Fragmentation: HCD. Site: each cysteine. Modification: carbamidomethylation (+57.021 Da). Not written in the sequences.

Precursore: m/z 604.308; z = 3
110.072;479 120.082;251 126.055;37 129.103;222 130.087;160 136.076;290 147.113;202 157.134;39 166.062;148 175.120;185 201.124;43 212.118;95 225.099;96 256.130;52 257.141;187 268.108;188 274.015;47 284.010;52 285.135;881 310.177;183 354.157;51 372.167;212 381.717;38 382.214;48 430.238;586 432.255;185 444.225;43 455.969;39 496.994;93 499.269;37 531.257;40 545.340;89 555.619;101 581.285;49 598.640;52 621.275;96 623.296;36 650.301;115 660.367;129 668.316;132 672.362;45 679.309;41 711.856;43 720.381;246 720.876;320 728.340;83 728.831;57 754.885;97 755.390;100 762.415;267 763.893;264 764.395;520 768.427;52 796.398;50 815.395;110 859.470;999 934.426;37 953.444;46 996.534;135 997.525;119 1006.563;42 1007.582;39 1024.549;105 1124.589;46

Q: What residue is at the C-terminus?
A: It is arginine (R).

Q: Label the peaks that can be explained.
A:
175.120 → y1 +R
762.415 → y6
859.470 → y7 +P
430.238 → y7++
996.534 → y8 +H
1124.589 → y9 +Q
720.381 → y12++ +PAF
763.893 → y13++ +S
285.135 → b2 +FH
372.167 → b3 +S
815.395 → b7
711.856 → y12-NH3++
754.885 → y13-H2O++
354.157 → b3-H2O
934.426 → b8-H2O
257.141 → a2
225.099 → HS internal
256.130 → SPA internal
444.225 → PAFQ internal
581.285 → PAFQH internal
110.072 → imm H
120.082 → imm F
720.876 → y12++ M+1
755.390 → y13-H2O++ M+1

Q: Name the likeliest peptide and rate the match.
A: FHSPAFQHPPTEFIR
ID confidence: very high

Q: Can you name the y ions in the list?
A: y1, y6, y7, y8, y9, y12 and y13.

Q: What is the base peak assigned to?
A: m/z 859.470 corresponds to y7, i.e. the last 7 residues (PPTEFIR), charge 1+.

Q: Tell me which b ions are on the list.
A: b2, b3 and b7.

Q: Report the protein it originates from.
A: Clusterin (CLU, P10909), residues 262 to 276.